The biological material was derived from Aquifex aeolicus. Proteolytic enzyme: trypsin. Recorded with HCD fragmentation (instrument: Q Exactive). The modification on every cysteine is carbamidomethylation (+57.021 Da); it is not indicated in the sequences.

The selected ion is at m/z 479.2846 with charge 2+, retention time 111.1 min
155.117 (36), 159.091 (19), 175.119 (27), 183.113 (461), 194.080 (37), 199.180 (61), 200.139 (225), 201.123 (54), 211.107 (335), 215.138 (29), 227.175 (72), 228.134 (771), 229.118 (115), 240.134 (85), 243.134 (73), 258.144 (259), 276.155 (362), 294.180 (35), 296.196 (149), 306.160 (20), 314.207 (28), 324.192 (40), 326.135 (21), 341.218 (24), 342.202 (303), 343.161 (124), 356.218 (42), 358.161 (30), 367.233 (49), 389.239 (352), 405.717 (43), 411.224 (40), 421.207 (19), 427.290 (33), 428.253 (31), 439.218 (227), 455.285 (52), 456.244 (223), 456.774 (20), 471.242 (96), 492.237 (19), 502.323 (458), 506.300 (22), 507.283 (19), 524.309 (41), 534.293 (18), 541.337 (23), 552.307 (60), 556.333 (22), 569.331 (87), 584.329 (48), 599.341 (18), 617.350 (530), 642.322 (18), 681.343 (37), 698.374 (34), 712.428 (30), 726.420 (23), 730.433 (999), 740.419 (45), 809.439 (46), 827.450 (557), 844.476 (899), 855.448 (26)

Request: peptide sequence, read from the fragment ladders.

Neutral precursor mass: 956.555 Da, from m/z 479.2846 at charge 2+.

y ladder as read from the C-terminus, with water plus a proton (19.018) as the base:
y2 276.155: +257.137 = a gap that fits E + K, or R + T (order open)
y3 389.239: +113.084 = L/I
y4 502.323: +113.084 = L/I
y5 617.350: +115.027 = D
y6 730.433: +113.083 = L/I
y7 844.476: +114.043 = N
Step from the last y ion to MH+: 113.09 = L/I

The b-ion series, read from the N-terminus, with a start of 1.007 (one proton):
b2 228.134: +227.127 = a gap that fits A + R, or L/I + N, or Q + V (order open)
b3 341.218: +113.084 = L/I
b4 456.244: +115.026 = D
b5 569.331: +113.087 = L/I
Beyond the last b ion, up to the whole peptide (MH+, less water): 370.22 = residues not identified by this step

Sequence with mass gaps: LNLDLL<257.137>. Leu and Ile weigh the same, so both are written L.

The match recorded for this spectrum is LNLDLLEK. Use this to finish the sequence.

EK accounts for the 257.137 gap (calc. 257.138).
Its calculated mass is 956.554 Da, and the precursor gives 956.555.

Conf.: very high, 99%
Fragment ions: y2 +EK 276.155 | y3 +L 389.239 | y4 +L 502.323 | y5 +D 617.350 | y6 +L 730.433 | y7 +N 844.476 | b2 +LN 228.134 | b3 +L 341.218 | b4 +D 456.244 | b5 +L 569.331 | y2-H2O 258.144 | y5-H2O 599.341 | y6-H2O 712.428 | y7-NH3 827.450 | b2-NH3 211.107 | b3-NH3 324.192 | b4-NH3 439.218 | b5-NH3 552.307 | a2 200.139 | a4 428.253 | a5 541.337 | int. LL-CO 199.180 | int. LD-CO 201.123 | int. LE-CO 215.138 | int. LL 227.175 | int. LD 229.118 | int. LE 243.134 | int. LDL 342.202 | int. NLD 343.161 | int. LLE 356.218 | int. LDLL 455.285 | int. DLLE 471.242